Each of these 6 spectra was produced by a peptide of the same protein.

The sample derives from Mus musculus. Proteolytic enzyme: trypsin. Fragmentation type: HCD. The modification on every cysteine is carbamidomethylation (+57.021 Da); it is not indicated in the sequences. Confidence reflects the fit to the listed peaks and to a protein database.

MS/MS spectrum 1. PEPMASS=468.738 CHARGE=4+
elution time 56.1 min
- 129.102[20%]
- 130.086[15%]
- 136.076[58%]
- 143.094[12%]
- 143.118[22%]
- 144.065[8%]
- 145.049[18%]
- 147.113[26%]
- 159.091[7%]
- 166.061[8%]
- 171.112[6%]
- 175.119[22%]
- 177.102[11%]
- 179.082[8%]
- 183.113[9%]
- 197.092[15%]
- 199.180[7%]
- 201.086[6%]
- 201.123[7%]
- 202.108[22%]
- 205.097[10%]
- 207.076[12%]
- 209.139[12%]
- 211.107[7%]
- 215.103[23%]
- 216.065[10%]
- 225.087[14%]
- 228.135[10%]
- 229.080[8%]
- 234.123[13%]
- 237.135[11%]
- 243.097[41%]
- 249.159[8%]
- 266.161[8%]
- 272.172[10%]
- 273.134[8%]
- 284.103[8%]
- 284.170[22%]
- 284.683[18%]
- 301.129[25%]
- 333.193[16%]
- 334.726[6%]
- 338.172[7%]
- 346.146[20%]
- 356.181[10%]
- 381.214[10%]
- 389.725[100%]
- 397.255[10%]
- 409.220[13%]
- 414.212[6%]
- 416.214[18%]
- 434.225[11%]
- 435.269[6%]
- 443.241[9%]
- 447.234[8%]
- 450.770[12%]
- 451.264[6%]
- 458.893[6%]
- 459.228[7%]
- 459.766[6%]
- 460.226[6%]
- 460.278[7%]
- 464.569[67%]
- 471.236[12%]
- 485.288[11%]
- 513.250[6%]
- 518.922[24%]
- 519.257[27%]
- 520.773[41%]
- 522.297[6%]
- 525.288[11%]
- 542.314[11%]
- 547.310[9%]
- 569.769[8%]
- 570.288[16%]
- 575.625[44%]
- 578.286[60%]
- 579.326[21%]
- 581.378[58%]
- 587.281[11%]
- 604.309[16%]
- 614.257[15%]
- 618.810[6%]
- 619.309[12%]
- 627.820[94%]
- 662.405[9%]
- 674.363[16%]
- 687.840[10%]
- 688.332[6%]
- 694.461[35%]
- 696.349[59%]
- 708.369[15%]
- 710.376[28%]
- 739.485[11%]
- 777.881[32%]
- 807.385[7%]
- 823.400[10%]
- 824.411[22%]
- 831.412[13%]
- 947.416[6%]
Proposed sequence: FGLYHVDFDHVNRPR
Reliability: 99%
Peak annotations: 136.076 -> Imm-Y, 143.118 -> internal GL-CO, 171.112 -> internal GL, 175.119 -> y1, 177.102 -> a2, 205.097 -> b2, 209.139 -> internal HV-CO, 215.103 -> internal VD, 237.135 -> internal HV, 272.172 -> y2, 273.134 -> internal YH-CO, 301.129 -> internal YH, 381.214 -> y6-NH3++, 389.725 -> y6++, 414.212 -> internal LYH, 447.234 -> y7++, 464.569 -> y11+++, 471.236 -> internal GLYH, 518.922 -> y12+++, 519.257 -> y12+++ isotope, 520.773 -> y8++, 525.288 -> y4-NH3, 542.314 -> y4, 569.769 -> y9-NH3++, 575.625 -> y14+++, 578.286 -> y9++, 618.810 -> y10-H2O++, 619.309 -> y10-NH3++, 627.820 -> y10++, 687.840 -> y11-NH3++, 696.349 -> y11++, 777.881 -> y12++

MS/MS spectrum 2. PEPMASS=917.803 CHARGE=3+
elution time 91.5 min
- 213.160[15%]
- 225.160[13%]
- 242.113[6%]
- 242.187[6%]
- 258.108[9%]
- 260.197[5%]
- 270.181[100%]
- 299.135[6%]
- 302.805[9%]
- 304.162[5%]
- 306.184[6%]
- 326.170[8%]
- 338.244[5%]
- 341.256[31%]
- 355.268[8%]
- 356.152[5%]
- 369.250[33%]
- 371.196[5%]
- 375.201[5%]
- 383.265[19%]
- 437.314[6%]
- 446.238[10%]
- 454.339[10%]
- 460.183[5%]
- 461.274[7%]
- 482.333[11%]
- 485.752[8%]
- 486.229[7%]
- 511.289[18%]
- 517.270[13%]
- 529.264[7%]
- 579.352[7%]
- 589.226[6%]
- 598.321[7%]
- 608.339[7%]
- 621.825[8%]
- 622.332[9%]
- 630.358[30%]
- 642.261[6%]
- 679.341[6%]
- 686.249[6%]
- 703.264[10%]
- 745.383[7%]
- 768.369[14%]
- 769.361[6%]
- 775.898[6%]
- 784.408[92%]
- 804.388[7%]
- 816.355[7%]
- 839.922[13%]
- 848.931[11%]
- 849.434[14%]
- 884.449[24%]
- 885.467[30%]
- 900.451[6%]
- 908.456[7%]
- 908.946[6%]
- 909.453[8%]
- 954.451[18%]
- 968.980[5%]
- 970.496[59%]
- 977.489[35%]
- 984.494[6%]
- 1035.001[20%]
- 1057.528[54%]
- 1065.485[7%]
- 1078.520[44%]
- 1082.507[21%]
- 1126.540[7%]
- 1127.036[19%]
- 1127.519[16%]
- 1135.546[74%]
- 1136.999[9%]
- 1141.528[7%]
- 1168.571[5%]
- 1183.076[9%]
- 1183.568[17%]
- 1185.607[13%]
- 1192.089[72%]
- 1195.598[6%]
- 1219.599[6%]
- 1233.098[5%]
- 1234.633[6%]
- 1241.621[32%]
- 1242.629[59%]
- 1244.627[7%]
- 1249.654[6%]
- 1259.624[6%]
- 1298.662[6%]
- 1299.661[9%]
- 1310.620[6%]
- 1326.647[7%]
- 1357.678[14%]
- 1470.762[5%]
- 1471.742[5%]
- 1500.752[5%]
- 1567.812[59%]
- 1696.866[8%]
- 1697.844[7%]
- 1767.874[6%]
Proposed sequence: VGIVLNSDWAEPLDGKSPQDLAAAER
Reliability: 99%
Peak annotations: 213.160 -> internal IV, 242.187 -> a3, 270.181 -> b3, 304.162 -> y2, 326.170 -> internal PLD, 341.256 -> a4, 369.250 -> b4, 371.196 -> internal DLAA, 375.201 -> y3, 383.265 -> internal GIVL, 446.238 -> y4, 454.339 -> a5, 460.183 -> internal SDWA, 482.333 -> b5, 485.752 -> y9++, 511.289 -> internal PLDGK, 517.270 -> y5, 529.264 -> y10++, 579.352 -> b6-NH3, 598.321 -> internal PLDGKS, 621.825 -> y12++, 622.332 -> y12++ isotope, 630.358 -> y6, 679.341 -> y13++, 745.383 -> y7, 775.898 -> y15-NH3++, 784.408 -> y15++, 839.922 -> y16-H2O++, 848.931 -> y16++, 849.434 -> y16++ isotope, 884.449 -> y17++, 968.980 -> y18-NH3++, 970.496 -> y9, 977.489 -> y18++, 1035.001 -> y19++, 1057.528 -> y10, 1078.520 -> y20++, 1126.540 -> y21-H2O++, 1127.036 -> y21-NH3++, 1135.546 -> y21++, 1183.076 -> y22-H2O++, 1183.568 -> y22-NH3++, 1185.607 -> y11, 1192.089 -> y22++, 1233.098 -> y23-NH3++, 1241.621 -> y23++, 1242.629 -> y12, 1357.678 -> y13, 1470.762 -> y14, 1567.812 -> y15, 1696.866 -> y16, 1767.874 -> y17

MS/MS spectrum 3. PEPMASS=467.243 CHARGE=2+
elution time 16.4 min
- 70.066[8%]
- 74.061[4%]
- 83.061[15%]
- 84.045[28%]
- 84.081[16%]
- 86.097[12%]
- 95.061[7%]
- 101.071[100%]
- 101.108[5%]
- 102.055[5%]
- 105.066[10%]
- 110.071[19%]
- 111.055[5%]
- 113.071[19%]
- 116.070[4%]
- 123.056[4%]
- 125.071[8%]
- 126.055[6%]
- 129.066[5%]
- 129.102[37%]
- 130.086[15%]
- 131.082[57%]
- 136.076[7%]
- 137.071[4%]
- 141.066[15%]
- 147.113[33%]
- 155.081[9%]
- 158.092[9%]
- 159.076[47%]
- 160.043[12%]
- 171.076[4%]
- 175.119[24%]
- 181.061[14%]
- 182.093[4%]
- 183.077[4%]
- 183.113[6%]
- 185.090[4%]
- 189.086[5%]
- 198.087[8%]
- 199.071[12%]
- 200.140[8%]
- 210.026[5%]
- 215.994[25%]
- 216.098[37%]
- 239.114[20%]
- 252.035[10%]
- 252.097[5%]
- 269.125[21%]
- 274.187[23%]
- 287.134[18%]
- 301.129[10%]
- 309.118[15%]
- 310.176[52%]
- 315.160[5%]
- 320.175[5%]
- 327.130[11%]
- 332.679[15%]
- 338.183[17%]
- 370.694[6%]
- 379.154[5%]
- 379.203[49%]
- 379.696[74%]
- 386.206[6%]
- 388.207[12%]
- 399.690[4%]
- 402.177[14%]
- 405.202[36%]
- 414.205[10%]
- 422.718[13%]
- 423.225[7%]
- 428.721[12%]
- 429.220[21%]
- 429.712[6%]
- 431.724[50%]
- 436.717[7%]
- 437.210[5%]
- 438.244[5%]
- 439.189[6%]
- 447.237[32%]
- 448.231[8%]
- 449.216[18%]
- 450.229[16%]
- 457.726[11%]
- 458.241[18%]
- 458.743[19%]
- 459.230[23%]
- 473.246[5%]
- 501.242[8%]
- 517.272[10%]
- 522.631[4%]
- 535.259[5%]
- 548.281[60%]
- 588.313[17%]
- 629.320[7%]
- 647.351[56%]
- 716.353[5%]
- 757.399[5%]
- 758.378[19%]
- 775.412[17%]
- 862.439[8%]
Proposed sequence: ASQVTHYK
Reliability: 99%
Peak annotations: 74.061 -> Imm-T, 84.045 -> Imm-Q-NH3, 84.081 -> Imm-K-NH3, 101.071 -> Imm-Q, 101.108 -> Imm-K, 110.071 -> Imm-H, 129.102 -> y1-H2O, 130.086 -> y1-NH3, 131.082 -> a2, 136.076 -> Imm-Y, 141.066 -> b2-H2O, 147.113 -> y1, 159.076 -> b2, 198.087 -> internal SQ-H2O, 216.098 -> internal SQ, 239.114 -> internal TH, 269.125 -> b3-H2O, 287.134 -> b3, 301.129 -> internal HY, 310.176 -> y2, 338.183 -> internal VTH, 379.203 -> y6-H2O++, 379.696 -> y6-NH3++, 386.206 -> b4, 388.207 -> y6++, 402.177 -> internal THY, 422.718 -> y7-H2O++, 431.724 -> y7++, 447.237 -> y3, 458.241 -> parent-H2O++, 458.743 -> parent-H2O++ isotope, 501.242 -> internal VTHY, 548.281 -> y4, 647.351 -> y5, 757.399 -> y6-H2O, 758.378 -> y6-NH3, 775.412 -> y6, 862.439 -> y7

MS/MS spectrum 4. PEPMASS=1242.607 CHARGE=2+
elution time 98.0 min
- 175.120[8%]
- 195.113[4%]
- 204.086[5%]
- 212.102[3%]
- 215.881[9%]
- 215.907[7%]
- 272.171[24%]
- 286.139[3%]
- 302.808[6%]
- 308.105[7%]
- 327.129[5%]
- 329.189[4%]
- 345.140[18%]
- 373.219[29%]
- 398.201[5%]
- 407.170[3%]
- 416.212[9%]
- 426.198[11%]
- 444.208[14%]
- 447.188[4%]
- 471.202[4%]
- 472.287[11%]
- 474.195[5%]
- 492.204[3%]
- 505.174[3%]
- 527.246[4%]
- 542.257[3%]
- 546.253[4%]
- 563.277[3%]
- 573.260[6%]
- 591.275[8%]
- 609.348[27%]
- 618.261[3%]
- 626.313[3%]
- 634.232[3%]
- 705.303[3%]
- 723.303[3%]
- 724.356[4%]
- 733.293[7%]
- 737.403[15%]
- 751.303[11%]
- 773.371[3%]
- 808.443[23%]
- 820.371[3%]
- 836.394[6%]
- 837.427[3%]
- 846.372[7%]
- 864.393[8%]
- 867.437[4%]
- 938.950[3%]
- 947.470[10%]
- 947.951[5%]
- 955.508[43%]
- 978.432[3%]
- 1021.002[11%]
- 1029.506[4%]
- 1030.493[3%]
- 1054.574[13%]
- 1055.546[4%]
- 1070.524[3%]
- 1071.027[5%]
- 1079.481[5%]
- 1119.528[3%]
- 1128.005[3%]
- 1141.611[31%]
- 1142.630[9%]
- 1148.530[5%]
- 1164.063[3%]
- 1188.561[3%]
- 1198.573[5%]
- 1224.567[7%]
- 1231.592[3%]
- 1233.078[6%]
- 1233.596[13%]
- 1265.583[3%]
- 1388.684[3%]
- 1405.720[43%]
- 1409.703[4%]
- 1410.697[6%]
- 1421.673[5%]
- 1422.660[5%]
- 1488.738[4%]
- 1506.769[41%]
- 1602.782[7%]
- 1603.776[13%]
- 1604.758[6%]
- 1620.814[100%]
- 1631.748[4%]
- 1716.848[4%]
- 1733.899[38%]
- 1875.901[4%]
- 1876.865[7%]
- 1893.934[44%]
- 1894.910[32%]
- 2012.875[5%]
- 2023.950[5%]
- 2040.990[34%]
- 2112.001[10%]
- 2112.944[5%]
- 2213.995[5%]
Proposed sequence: GTADVFCINTYTSVFAQHVTPR
Reliability: 99%
Peak annotations: 175.120 -> y1, 212.102 -> b3-H2O, 272.171 -> y2, 286.139 -> internal ADV, 308.105 -> internal FC, 327.129 -> b4-H2O, 345.140 -> b4, 373.219 -> y3, 416.212 -> a5, 426.198 -> b5-H2O, 444.208 -> b5, 472.287 -> y4, 573.260 -> b6-H2O, 591.275 -> b6, 609.348 -> y5, 733.293 -> b7-H2O, 737.403 -> y6, 751.303 -> b7, 808.443 -> y7, 836.394 -> a8, 846.372 -> b8-H2O, 864.393 -> b8, 938.950 -> y16-NH3++, 947.470 -> y16++, 955.508 -> y8, 978.432 -> b9, 1021.002 -> y17++, 1054.574 -> y9, 1070.524 -> y18++, 1071.027 -> y18++ isotope, 1079.481 -> b10, 1119.528 -> y19-NH3++, 1141.611 -> y10, 1233.596 -> parent-H2O++, 1388.684 -> y12-NH3, 1405.720 -> y12, 1506.769 -> y13, 1602.782 -> y14-H2O, 1603.776 -> y14-NH3, 1620.814 -> y14, 1733.899 -> y15, 1875.901 -> y16-H2O, 1893.934 -> y16, 2023.950 -> y17-NH3, 2040.990 -> y17, 2112.001 -> b19

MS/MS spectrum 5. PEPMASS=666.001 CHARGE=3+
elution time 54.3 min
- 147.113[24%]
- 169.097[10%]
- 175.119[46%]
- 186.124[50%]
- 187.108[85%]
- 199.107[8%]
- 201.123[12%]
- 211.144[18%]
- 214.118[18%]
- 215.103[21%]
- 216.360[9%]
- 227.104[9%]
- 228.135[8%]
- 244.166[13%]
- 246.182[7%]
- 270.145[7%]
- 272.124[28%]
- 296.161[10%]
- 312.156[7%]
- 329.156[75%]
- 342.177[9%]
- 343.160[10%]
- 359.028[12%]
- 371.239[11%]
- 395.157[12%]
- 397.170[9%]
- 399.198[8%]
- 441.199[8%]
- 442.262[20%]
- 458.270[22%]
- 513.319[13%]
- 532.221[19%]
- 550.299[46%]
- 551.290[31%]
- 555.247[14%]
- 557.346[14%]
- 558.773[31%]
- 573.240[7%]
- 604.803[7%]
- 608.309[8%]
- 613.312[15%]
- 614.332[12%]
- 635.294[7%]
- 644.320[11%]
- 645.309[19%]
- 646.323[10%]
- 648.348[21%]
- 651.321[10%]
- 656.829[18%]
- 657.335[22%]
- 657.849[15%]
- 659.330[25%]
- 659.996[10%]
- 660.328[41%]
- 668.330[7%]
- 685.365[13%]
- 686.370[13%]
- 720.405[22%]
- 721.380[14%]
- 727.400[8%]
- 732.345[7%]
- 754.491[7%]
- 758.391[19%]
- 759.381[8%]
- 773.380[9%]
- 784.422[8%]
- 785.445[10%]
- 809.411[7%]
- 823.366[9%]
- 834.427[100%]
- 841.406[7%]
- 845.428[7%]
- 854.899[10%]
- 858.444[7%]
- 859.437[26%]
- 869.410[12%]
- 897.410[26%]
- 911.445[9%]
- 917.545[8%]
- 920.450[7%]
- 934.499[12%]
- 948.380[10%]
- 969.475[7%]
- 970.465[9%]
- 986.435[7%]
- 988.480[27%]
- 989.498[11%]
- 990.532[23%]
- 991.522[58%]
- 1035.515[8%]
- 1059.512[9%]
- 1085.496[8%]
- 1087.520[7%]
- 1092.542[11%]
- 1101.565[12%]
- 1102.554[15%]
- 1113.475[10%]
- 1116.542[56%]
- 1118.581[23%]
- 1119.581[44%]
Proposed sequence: RGDPELNDTDRIYYLR
Reliability: 99%
Peak annotations: 175.119 -> y1, 329.156 -> b3, 343.160 -> internal LND, 442.262 -> y6++, 550.299 -> y8++, 555.247 -> b5, 614.332 -> y4, 635.294 -> b11++, 651.321 -> b6-NH3, 659.996 -> parent-H2O+++, 660.328 -> parent-NH3+++, 668.330 -> b6, 721.380 -> y11++, 773.380 -> b13++, 834.427 -> y13++, 854.899 -> b14++, 869.410 -> a8, 897.410 -> b8, 911.445 -> b15++, 920.450 -> y15++, 1113.475 -> b10

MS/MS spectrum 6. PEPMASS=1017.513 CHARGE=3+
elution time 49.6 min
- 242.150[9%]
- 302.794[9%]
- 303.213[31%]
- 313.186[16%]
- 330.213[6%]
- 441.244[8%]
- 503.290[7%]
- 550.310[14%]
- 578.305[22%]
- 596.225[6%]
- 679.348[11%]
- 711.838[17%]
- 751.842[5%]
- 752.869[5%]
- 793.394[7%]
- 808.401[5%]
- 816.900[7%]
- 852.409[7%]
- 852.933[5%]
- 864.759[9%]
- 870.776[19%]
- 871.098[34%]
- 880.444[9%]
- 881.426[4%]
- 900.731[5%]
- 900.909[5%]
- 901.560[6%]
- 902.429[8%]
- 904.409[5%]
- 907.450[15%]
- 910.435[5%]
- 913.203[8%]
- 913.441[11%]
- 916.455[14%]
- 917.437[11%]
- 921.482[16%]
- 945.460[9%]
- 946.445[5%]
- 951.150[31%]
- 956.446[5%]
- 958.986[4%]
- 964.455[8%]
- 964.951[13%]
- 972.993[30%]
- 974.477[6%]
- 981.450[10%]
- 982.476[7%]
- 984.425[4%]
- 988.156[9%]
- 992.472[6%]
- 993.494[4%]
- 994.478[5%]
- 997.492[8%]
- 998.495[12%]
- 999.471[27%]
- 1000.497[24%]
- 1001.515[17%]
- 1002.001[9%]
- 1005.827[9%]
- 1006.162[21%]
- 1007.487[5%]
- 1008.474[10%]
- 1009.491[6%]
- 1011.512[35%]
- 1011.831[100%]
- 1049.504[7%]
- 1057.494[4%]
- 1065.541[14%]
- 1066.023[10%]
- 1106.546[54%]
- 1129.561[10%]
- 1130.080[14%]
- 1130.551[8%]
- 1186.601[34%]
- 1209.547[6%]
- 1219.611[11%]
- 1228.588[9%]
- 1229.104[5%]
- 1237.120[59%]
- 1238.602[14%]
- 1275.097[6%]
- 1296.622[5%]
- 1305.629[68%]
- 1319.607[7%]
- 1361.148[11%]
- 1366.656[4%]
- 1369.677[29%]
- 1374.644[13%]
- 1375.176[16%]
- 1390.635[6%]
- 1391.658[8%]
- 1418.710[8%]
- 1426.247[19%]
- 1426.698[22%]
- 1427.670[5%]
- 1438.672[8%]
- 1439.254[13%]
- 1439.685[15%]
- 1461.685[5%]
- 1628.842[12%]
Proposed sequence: AQIQHTNQQCGRPLAQLPEFTEAEKR
Reliability: 99%
Peak annotations: 242.150 -> internal QI, 303.213 -> y2, 313.186 -> b3, 441.244 -> b4, 503.290 -> y4, 550.310 -> a5, 578.305 -> b5, 679.348 -> b6, 711.838 -> b12++, 751.842 -> b13-NH3++, 793.394 -> b7, 808.401 -> b14-NH3++, 816.900 -> b14++, 852.409 -> b15++, 880.444 -> y7, 907.450 -> b16-H2O++, 916.455 -> b16++, 921.482 -> y16++, 972.993 -> b17++, 992.472 -> y8-NH3, 1001.515 -> y17++, 1009.491 -> y8, 1011.512 -> parent-H2O+++, 1011.831 -> parent-NH3+++, 1049.504 -> b9, 1065.541 -> y18++, 1106.546 -> y9, 1129.561 -> y19++, 1186.601 -> y20++, 1209.547 -> b10, 1219.611 -> y10, 1228.588 -> y21-NH3++, 1237.120 -> y21++, 1296.622 -> y22-H2O++, 1305.629 -> y22++, 1361.148 -> y23-NH3++, 1369.677 -> y23++, 1374.644 -> b24++, 1418.710 -> y12, 1628.842 -> y14

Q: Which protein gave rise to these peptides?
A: Lactase/phlorizin hydrolase (Lct, F8VPT3).